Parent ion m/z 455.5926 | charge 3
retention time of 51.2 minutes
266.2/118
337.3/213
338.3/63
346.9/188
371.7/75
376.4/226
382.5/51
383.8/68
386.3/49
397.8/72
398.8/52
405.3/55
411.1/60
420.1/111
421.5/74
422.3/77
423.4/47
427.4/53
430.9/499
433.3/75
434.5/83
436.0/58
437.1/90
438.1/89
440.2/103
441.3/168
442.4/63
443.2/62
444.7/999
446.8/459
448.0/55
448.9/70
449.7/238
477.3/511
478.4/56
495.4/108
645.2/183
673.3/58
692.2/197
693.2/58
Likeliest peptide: [+229.1629]-EWM[+15.9949]PVTK[+229.1629]
Est. probability: 90%
Monoisotopic mass: 1363.7576 Da; Precursor error: -1.2 ppm; Explained intensity: 46%; Cleavages seen: 3 of 6; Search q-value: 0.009; From protein: Small ribosomal subunit protein uS5 (RPS2, P15880); Precursor neutral mass: 1363.756 Da; Order not shown by the fragments: E1-M3, P4-V5
Labelled peaks: 376.4: y1, 477.3: y2, 673.3: y4, 337.3: y4²⁺, 692.2: b3, 346.9: b3²⁺, 444.7: b5²⁺, 449.7: prec-H2O³⁺, 478.4: y2 M+1, 693.2: b3 M+1

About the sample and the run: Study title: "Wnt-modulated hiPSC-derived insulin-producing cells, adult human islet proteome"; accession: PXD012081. The sample was obtained from Homo sapiens. Experimental condition: run type: fraction series; material: hiPSC-derived pancreatic endocrine cells and adult pancreatic islets (mixed in TMT pool); extract: basic pH reversed-phase peptide fraction. Proteins were cut into peptides with trypsin. The spectra come from Orbitrap Fusion, and fragmentation was by CID. The fragment scans are low resolution (about ±0.5 m/z).